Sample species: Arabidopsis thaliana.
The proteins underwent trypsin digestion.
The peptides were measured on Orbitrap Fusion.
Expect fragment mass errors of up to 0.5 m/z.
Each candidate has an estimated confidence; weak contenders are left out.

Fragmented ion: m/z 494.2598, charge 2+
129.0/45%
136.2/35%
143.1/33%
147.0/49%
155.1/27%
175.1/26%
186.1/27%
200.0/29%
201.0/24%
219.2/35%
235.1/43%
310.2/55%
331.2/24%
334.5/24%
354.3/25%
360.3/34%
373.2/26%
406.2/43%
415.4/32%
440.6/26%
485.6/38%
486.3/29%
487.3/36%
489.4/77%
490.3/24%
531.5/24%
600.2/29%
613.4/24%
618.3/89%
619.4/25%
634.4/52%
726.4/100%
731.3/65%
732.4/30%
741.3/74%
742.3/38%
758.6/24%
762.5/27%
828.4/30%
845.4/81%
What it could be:
- AANLEENVK [0.99]
Formula: C41H70N12O16
Calculated mass: 986.5033 Da
Cleavages seen: 6 of 8
Neutral mass: 986.505 Da
Order not shown by the fragments: N7-V8
Identified fragments:
147.0	y1
360.3	y3
489.4	y4
618.3	y5
310.2	y5(2+)
731.3	y6
845.4	y7
143.1	b2
828.4	y7-NH3
485.6	prec-H2O(2+)
490.3	y4 isotope
619.4	y5 isotope
732.4	y6 isotope